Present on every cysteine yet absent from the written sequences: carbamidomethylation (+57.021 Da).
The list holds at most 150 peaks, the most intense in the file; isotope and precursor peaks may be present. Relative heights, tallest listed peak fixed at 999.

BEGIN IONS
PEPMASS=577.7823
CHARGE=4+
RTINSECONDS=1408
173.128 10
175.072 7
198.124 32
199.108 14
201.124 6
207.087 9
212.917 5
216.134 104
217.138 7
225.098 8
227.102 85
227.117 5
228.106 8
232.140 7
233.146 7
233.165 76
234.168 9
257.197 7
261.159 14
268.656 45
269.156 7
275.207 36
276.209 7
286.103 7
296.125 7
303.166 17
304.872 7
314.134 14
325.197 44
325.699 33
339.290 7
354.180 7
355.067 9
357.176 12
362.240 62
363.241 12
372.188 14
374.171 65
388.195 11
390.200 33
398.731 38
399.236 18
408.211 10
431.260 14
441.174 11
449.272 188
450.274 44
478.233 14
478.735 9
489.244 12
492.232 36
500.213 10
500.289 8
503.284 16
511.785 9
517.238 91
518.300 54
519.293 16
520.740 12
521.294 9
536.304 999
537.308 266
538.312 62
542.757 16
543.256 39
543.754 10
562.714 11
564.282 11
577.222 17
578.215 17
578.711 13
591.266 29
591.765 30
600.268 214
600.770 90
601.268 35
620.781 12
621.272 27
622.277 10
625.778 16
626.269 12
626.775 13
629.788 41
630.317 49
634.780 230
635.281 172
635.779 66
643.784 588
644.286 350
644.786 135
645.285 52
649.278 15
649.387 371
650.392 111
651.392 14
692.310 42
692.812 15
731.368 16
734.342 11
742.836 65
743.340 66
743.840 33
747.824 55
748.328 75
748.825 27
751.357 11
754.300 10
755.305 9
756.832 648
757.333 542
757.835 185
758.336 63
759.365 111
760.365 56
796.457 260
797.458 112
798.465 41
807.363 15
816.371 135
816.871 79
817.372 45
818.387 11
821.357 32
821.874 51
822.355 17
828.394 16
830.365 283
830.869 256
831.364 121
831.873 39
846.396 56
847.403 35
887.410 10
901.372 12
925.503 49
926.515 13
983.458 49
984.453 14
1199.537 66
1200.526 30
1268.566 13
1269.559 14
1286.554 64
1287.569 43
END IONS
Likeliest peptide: RSSGELESHTDSPEFISSSKK
ID confidence: high
Chemical formula: C96H154N28O38 | Theoretical neutral mass: 2307.0979 Da | Intensity explained: 87% | Bonds covered: 16 of 20 | Neutral mass: 2307.100 Da
What each peak is: 173.128 int. IS-28, 175.072 int. SS, 199.108 int. PE-28, 201.124 int. IS, 207.087 int. SH-18, 216.134 y4-18^2+, 225.098 int. SH, 227.102 int. PE, 227.117 b2-17, 228.106 int. PE isotope, 233.165 int. FI-28, 234.168 int. FI-28 isotope, 257.197 y2-18, 261.159 int. FI, 268.656 y5^2+, 269.156 y5^2+ isotope, 275.207 y2, 276.209 y2 isotope, 296.125 int. SPE-18, 303.166 int. SSK, 314.134 int. SPE, 325.197 y6^2+, 325.699 y6^2+ isotope, 362.240 y3, 363.241 y3 isotope, 374.171 int. PEF, 388.195 b4, 390.200 int. EFI, 398.731 y7^2+, 399.236 y7^2+ isotope, 431.260 y4-18, 441.174 int. SHTD, 449.272 y4, 450.274 y4 isotope, 489.244 a5, 492.232 b9^2+, 500.213 b5-17, 511.785 y9^2+, 517.238 b5, 536.304 y5, 537.308 y5 isotope, 538.312 y5 2nd isotope, 542.757 b10^2+, 591.266 b11-18^2+, 591.765 b11-18^2+ isotope, 600.268 b11^2+, 600.770 b11^2+ isotope, 601.268 b11^2+ 2nd isotope, 630.317 b6, 634.780 b12-18^2+, 635.281 b12-18^2+ isotope, 635.779 b12-18^2+ 2nd isotope, 643.784 b12^2+, 644.286 b12^2+ isotope, 644.786 b12^2+ 2nd isotope, 645.285 b12^2+ 3rd isotope, 649.387 y6, 650.392 y6 isotope, 651.392 y6 2nd isotope, 692.310 b13^2+, 692.812 b13^2+ isotope, 731.368 a7, 747.824 b14-18^2+, 748.328 b14-18^2+ isotope, 748.825 b14-18^2+ 2nd isotope, 756.832 b14^2+, 757.333 b14^2+ isotope, 757.835 b14^2+ 2nd isotope, 758.336 b14^2+ 3rd isotope, 759.365 b7, 760.365 b7 isotope, 796.457 y7, 797.458 y7 isotope, 798.465 y7 2nd isotope, 821.357 b15-18^2+, 830.365 b15^2+, 830.869 b15^2+ isotope, 831.364 b15^2+ 2nd isotope, 846.396 b8, 847.403 b8 isotope, 925.503 y8, 983.458 b9, 984.453 b9 isotope, 1199.537 b11, 1286.554 b12

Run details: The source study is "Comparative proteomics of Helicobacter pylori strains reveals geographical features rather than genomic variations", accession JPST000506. Sample conditions: organism: Helicobacter pylori. Protein cleavage by trypsin.